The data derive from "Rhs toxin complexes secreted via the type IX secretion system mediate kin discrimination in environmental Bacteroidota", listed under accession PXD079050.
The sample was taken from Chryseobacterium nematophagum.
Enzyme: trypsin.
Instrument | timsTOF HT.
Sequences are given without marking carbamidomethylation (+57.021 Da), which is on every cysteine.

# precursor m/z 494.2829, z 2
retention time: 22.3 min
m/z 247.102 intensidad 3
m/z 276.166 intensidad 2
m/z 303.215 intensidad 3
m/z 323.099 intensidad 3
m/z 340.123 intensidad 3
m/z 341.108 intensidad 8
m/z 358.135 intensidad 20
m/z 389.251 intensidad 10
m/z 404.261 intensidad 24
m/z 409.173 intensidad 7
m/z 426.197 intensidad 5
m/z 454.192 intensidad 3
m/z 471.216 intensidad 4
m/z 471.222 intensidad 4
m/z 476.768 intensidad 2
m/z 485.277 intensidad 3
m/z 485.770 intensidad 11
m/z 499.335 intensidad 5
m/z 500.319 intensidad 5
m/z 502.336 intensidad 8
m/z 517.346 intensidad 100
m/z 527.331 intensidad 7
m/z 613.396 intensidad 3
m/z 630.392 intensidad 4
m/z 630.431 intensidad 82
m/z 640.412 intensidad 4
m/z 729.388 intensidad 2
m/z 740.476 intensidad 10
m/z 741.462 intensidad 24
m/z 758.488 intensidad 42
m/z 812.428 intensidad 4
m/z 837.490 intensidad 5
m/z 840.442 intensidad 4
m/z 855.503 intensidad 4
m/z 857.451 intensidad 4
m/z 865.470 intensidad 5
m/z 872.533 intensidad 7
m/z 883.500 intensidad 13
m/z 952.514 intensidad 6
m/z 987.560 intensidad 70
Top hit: DNQIITRK
Estimated probability: 99%
Modifications: none | Monoisotopic mass: 986.5509 Da | Precursor mass error: +0.4 ppm | Share of listed intensity explained: 80% | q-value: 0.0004
Ions assigned:
303.215	y2
340.123	b3-H2O
341.108	b3-NH3
358.135	b3
404.261	y3
454.192	b4-NH3
471.222	b4
485.277	precursor-H2O++
485.770	precursor-NH3++
499.335	y4-H2O
500.319	y4-NH3
517.346	y4
630.431	y5
740.476	y6-H2O
741.462	y6-NH3
758.488	y6
855.503	y7-NH3
872.533	y7
987.560	precursor